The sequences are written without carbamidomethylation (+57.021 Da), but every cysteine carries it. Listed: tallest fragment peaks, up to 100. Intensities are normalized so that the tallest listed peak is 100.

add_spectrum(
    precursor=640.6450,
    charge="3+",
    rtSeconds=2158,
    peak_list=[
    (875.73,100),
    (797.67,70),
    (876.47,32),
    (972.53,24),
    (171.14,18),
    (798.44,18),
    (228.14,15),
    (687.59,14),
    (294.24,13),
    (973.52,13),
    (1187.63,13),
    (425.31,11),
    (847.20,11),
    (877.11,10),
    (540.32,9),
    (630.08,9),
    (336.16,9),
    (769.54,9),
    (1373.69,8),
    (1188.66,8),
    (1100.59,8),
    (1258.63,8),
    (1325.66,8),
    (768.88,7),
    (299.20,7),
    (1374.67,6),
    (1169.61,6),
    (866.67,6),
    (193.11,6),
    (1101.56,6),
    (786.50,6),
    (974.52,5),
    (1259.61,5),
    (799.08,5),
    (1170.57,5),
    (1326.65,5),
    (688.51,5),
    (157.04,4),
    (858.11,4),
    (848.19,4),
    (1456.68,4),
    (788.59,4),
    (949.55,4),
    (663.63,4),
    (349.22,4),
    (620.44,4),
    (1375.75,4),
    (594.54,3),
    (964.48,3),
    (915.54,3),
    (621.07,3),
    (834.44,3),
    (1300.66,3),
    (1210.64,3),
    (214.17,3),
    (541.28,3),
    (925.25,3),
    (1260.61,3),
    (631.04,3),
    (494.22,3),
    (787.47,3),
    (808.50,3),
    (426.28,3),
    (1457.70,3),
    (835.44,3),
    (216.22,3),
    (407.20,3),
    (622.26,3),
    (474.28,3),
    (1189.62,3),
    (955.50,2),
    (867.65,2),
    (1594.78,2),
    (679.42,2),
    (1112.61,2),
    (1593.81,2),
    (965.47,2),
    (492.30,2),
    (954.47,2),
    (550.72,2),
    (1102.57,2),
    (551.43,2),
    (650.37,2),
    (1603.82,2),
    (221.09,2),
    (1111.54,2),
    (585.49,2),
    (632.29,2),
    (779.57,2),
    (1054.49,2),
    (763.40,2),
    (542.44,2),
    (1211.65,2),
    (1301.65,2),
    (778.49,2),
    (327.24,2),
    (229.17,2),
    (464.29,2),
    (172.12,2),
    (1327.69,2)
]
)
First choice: AVGVGYDASKGEFVDMFK
Match probability: 0.99
Mods: none | Chemical formula: C87H130N20O27S | Calculated mass: 1918.9135 Da | Mass error: -0.2 ppm | Share of listed intensity explained: 61% | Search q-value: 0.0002 | Observed mass: 1918.913 Da
Annotation:
m/z 171.14: b2
m/z 228.14: b3
m/z 294.24: y2
m/z 327.24: b4
m/z 425.31: y3
m/z 426.28: y3 isotope
m/z 540.32: y4
m/z 541.28: y4 isotope
m/z 594.54: y10++
m/z 630.08: y11++
m/z 687.59: y12++
m/z 768.88: y13++
m/z 786.50: y6
m/z 787.47: y6 isotope
m/z 797.67: y14++
m/z 847.20: y15++
m/z 875.73: y16++
m/z 915.54: y7
m/z 954.47: y8-H2O
m/z 955.50: y8-NH3
m/z 972.53: y8
m/z 973.52: y8 isotope
m/z 1100.59: y9
m/z 1101.56: y9 isotope
m/z 1169.61: y10-H2O
m/z 1187.63: y10
m/z 1188.66: y10 isotope
m/z 1258.63: y11
m/z 1259.61: y11 isotope
m/z 1373.69: y12
m/z 1374.67: y12 isotope
m/z 1593.81: y14
m/z 1594.78: y14 isotope

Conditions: Protein cleavage by trypsin. The instrument was Orbitrap Fusion Lumos, and the fragmentation method was HCD. Fragment m/z values are accurate only to about 0.5.